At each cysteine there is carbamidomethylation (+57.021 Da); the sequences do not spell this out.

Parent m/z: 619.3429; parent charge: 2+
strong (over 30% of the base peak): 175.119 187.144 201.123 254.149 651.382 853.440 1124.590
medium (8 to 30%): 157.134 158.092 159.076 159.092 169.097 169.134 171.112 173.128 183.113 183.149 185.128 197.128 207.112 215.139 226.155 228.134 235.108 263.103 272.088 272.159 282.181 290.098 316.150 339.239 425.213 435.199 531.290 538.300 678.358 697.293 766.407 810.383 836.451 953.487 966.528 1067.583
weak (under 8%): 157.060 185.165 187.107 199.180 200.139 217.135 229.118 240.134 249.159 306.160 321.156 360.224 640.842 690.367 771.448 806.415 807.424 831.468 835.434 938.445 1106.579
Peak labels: 175.119 -> y1 | 425.213 -> y3 | 538.300 -> y4 | 651.382 -> y5 | 766.407 -> y6 | 853.440 -> y7 | 966.528 -> y8 | 1067.583 -> y9 | 1124.590 -> y10 | 171.112 -> b2 | 272.159 -> b3 | 158.092 -> y1-NH3 | 321.156 -> y2-NH3 | 835.434 -> y7-H2O | 1106.579 -> y10-H2O | 254.149 -> b3-H2O | 159.076 -> internal GT | 173.128 -> internal IS-CO | 183.113 -> internal IS-H2O | 187.144 -> internal TI-CO | 197.128 -> internal TI-H2O | 201.123 -> internal IS | 215.139 -> internal TI | 229.118 -> internal DL | 316.150 -> internal ISD
Sequence: IGTISDLISYR (99%)
Modifications: none; Theoretical neutral mass: 1236.6714 Da; Precursor mass error: -0.1 ppm; Share of listed intensity explained: 59%; Bonds covered: 9 of 10; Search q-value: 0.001; Neutral mass: 1236.671 Da

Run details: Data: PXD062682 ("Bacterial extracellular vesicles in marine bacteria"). Sample conditions: organism: marine metagenome; setting: surface seawater, about 6 m depth, South Pacific Ocean. The digest was prepared with trypsin. The measurements used Q Exactive HF as the mass spectrometer and HCD for fragmentation.